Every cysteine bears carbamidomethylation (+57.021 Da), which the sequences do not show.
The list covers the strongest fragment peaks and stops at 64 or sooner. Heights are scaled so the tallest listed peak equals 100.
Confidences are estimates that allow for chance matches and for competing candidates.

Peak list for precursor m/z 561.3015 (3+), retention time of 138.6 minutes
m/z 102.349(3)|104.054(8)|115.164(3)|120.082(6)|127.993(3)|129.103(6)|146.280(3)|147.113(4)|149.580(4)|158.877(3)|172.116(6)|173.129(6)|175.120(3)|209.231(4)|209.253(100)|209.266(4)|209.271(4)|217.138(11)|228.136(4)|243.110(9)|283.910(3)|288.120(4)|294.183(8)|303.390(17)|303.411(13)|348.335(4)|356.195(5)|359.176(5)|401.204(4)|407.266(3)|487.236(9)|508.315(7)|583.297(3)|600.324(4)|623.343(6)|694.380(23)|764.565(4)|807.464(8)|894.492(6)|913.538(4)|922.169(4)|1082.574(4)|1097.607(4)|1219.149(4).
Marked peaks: [(104.054, "imm M"), (120.082, "imm F"), (129.103, "y1-H2O"), (147.113, "y1"), (217.138, "a2"), (288.120, "internal ADT"), (294.183, "y2"), (356.195, "internal LNQ"), (359.176, "b3"), (401.204, "internal LADT"), (407.266, "y3"), (487.236, "b4"), (508.315, "y4"), (583.297, "b5-NH3"), (600.324, "b5"), (623.343, "y5"), (694.380, "y6"), (807.464, "y7"), (894.492, "y8"), (1082.574, "y10")]
Shortlist:
1. MLNQITSSLADTLFK, probability 99%
Modified residues: none; Molecular formula: C74H124N18O24S; Calculated monoisotopic mass: 1680.8757 Da; Error: +4.2 ppm; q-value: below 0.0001; Observed mass: 1680.883 Da

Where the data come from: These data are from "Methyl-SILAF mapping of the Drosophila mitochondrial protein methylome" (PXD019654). Sample source (organism): Drosophila melanogaster. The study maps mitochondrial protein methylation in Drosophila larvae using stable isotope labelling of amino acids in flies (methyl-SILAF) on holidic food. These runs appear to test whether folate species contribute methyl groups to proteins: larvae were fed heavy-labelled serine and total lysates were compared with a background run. Peptides were generated by digestion with trypsin. For these spectra the fragmentation method was HCD.